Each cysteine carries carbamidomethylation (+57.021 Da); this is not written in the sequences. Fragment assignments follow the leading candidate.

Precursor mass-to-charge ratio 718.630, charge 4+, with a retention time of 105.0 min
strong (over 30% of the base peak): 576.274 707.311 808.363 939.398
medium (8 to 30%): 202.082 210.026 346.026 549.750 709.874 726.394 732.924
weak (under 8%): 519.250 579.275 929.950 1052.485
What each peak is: y4 (519.250), y5 (576.274), y6 (707.311), y7 (808.363), y8 (939.398), y9 (1052.485), b2 (202.082)
Peptide candidates:
  SNSNIGNKQPSLRKPVVLMTMGSQER, 90%
PTMs: none
Molecular formula: C119H207N39O39S2
Monoisotopic mass: 2870.4855 Da
Matched intensity: 79%
Backbone bonds with an ion: 7 of 25
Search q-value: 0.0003
Protein: gamma-glutamyl-gamma-aminobutyrate hydrolase (PP_3598, Q88GW9)
Protein positions: 2-27
Neutral mass: 2870.491 Da
Order taken from the database: S1-N2, S3-V17, S23-R26

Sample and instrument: Taxon: Pseudomonas putida KT2440. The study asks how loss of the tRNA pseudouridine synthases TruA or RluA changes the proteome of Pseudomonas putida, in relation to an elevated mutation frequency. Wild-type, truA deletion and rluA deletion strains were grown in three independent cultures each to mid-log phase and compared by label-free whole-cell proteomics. The sample: strain: PaW85 (KT2440 isogenic); material: whole cells; genotype: wild type; medium: M9 glucose + casamino acids; time: mid-log phase. Proteins were proteolysed with trypsin. Acquisition instrument: LTQ Orbitrap XL.